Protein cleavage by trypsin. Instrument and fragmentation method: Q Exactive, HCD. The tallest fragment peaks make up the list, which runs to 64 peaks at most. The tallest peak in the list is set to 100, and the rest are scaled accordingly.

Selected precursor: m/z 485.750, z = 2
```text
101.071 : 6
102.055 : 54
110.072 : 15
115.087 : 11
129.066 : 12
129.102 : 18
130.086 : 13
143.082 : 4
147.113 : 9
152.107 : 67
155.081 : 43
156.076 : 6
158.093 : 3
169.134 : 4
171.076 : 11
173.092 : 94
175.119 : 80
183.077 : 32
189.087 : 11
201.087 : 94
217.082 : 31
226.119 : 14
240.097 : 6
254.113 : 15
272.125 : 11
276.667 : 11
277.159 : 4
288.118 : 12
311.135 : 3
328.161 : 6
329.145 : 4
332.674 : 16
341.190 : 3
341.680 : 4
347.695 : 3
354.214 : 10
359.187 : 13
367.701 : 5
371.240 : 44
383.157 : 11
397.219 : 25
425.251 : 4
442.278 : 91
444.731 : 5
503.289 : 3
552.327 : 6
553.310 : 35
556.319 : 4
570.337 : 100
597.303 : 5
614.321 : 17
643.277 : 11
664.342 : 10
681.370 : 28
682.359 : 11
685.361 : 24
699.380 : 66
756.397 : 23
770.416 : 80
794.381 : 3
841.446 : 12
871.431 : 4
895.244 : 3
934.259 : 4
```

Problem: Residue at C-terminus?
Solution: R, arginine.

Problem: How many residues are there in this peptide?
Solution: 8 residues long.

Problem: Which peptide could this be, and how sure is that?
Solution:
1. EAAEQAK(cr)R [near certain]

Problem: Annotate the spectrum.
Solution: 570.337 -> y4 | 201.087 -> b2 | 173.092 -> a2 | 442.278 -> y3 | 770.416 -> y6 | 175.119 -> y1 | 699.380 -> y5 | 102.055 -> a1 | 371.240 -> y2 | 553.310 -> y4-NH3 | 183.077 -> b2-H2O | 681.370 -> y5-H2O | 254.113 -> b3-H2O | 841.446 -> y7 | 682.359 -> y5-NH3 | 383.157 -> b4-H2O | 272.125 -> b3 | 115.087 -> AA-CO internal | 354.214 -> y2-NH3 | 552.327 -> y4-H2O | 101.071 -> imm. Q | 277.159 -> y4-NH3^2 | 329.145 -> AEQ internal | 143.082 -> AA internal | 425.251 -> y3-NH3 | 341.680 -> y5-NH3^2 | 311.135 -> AEQ-H2O internal | 341.190 -> y5-H2O^2 | 158.093 -> y1-NH3

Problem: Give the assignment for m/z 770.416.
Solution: The peak at m/z 770.416 is the ion y6, which here means the last 6 residues (AEQAKR), charge 1+.

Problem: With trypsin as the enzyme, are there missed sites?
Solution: No missed sites.

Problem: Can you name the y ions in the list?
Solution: y1, y2, y3, y4, y5, y6 and y7.